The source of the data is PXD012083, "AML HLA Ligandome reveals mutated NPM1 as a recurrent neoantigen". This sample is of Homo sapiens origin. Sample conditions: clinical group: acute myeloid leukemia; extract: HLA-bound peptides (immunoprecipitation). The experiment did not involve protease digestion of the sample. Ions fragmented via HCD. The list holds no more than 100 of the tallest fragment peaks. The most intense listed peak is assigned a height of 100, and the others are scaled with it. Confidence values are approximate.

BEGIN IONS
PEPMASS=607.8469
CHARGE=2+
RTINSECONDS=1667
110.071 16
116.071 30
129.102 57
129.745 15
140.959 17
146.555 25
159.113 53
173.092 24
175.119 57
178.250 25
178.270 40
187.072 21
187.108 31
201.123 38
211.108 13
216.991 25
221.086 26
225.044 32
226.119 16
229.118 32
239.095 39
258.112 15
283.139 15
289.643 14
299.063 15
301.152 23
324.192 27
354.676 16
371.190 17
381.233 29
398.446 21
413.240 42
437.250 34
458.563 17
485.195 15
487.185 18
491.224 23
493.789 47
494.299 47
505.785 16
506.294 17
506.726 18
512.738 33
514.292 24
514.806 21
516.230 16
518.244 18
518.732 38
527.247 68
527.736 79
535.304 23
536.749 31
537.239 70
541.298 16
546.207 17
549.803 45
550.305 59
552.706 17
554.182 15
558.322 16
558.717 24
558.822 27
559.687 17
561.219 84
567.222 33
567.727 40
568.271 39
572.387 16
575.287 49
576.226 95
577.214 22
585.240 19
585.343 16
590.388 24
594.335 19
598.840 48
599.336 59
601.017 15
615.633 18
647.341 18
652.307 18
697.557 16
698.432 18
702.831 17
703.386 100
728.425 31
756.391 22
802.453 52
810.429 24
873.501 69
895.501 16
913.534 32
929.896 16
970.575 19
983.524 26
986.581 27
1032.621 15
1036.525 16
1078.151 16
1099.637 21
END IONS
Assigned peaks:
| m/z | ion |
|---|---|
| 175.119 | y1 +R |
| 575.287 | y5 |
| 703.386 | y6 +K |
| 802.453 | y7 +V |
| 873.501 | y8 +A |
| 437.250 | y8++ |
| 986.581 | y9 +I |
| 493.789 | y9++ |
| 229.118 | b2 +EV |
| 413.240 | b4 +IA |
| 211.108 | b2-H2O |
| 324.192 | b3-H2O |
| 494.299 | b5-H2O |
| 201.123 | a2 |
| 598.840 | prec-H2O++ |
| 599.336 | prec-NH3++ |
What it could be:
#1 EVIAVKSAQNR	secure, 99%
Modified residues: none
Calculated monoisotopic mass: 1213.6779 Da
Error: +1.1 ppm
Matched intensity: 25%
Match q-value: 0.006
Source protein: DDB1- and CUL4-associated factor 17 (DCAF17, Q5H9S7)
Residues: 162-172
Observed mass: 1213.679 Da
Order not shown by the fragments: E1-V2, S7-N10